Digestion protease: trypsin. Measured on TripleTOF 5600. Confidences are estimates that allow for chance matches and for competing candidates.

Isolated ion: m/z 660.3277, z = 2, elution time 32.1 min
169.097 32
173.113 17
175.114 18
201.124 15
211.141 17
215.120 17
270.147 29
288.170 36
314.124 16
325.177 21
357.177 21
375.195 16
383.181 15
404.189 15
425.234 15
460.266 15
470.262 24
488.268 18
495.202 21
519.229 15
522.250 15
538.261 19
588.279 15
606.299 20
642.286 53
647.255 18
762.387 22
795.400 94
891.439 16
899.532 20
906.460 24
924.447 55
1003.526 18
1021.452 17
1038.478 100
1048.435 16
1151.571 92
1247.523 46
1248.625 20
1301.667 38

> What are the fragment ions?
375.195 y3; 538.261 y4; 795.400 y7; 924.447 y8; 1038.478 y9; 1151.571 y10; 1248.625 y11; 169.097 b2; 1021.452 y9-NH3; 201.124 internal SL; 357.177 internal LNE

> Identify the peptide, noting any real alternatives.
APLNEGSLYAER
Conf.: firm, 99%

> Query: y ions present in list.
y3, y4, y7, y8, y9, y10 and y11.

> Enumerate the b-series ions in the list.
b2.